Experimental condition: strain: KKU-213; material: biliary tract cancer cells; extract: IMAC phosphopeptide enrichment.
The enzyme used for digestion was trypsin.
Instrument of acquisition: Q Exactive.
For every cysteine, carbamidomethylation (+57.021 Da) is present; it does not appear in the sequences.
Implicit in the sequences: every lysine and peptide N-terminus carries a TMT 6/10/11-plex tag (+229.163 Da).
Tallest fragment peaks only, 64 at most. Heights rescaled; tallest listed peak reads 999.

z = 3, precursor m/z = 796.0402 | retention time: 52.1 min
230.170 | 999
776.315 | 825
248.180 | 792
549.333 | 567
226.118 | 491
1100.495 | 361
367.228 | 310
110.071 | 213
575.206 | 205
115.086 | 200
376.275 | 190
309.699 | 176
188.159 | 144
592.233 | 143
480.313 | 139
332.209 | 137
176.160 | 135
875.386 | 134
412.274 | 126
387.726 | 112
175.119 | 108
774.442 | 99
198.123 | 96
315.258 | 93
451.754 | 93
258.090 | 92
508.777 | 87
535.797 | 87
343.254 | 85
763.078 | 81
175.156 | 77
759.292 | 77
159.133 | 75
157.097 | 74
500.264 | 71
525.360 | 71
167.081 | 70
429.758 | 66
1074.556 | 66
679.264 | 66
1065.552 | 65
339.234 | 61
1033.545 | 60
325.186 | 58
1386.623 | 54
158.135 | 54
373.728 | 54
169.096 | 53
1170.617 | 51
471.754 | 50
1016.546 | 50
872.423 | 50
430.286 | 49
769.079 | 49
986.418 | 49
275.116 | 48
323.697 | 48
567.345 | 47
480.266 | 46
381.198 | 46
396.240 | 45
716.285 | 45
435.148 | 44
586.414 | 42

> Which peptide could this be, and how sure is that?
HLS[+79.9663]PQQGGATPQVPSPCCR [confident]

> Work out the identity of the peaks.
110.071 = immonium H | 175.119 = y1+ | 198.123 = int(PQ-CO) | 226.118 = int(PQ) | 230.170 = intact tag | 258.090 = int(PC) | 323.697 = b4-H3PO4++ | 325.186 = int(PQV) | 339.234 = a1+ | 367.228 = b1+ | 387.726 = b5-H3PO4++ | 451.754 = b6-H3PO4++ | 480.266 = b7-H3PO4++ | 480.313 = b2+ | 508.777 = b8-H3PO4++ | 549.333 = b3-H3PO4+ | 575.206 = y4-NH3+ | 592.233 = y4+ | 679.264 = y5+ | 759.292 = y6-NH3+ | 774.442 = b5-H3PO4+ | 776.315 = y6+ | 872.423 = b5+ | 875.386 = y7+ | 986.418 = y8-NH3+ | 1016.546 = b8-H3PO4+ | 1100.495 = y9+ | 1386.623 = y13+

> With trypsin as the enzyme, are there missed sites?
Count: 0.